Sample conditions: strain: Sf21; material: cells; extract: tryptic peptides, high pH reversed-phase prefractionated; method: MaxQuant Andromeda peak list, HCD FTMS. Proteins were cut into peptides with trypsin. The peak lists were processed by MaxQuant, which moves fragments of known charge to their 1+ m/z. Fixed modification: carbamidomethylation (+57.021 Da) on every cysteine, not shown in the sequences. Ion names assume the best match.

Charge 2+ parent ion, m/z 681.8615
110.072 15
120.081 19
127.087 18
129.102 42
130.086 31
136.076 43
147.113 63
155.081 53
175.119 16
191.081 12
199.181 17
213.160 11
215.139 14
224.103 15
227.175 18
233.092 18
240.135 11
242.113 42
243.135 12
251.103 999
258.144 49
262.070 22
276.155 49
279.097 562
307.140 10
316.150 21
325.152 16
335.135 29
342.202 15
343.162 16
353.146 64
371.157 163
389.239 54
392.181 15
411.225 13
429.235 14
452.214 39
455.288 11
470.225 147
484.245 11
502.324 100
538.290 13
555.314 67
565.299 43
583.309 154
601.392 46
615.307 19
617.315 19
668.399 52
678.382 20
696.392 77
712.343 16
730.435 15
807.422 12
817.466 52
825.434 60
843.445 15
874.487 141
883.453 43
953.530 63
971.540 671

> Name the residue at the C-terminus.
Lysine, symbol K.

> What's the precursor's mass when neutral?
Taking the proton mass 1.00728 off the m/z and then multiplying by 2 gives 1361.708 Da.

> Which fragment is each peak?
147.113	y1
276.155	y2
389.239	y3
502.324	y4
601.392	y5
730.435	y6
817.466	y7
874.487	y8
971.540	y9
279.097	b2
392.181	b3
129.102	y1-H2O
130.086	y1-NH3
258.144	y2-H2O
429.235	y8-NH3^2
953.530	y9-H2O
251.103	a2
127.087	internal PG-CO
155.081	internal PG
199.181	internal LL-CO
213.160	internal VL
215.139	internal LE-CO
224.103	internal PGS-H2O
227.175	internal LL
242.113	internal PGS
243.135	internal LE
316.150	internal SEV
342.202	internal EVL
371.157	internal PGSE
455.288	internal EVLL
470.225	internal PGSEV
583.309	internal PGSEVL
136.076	immonium Y

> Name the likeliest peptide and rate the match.
DYIPGSEVLLEK, probability 99%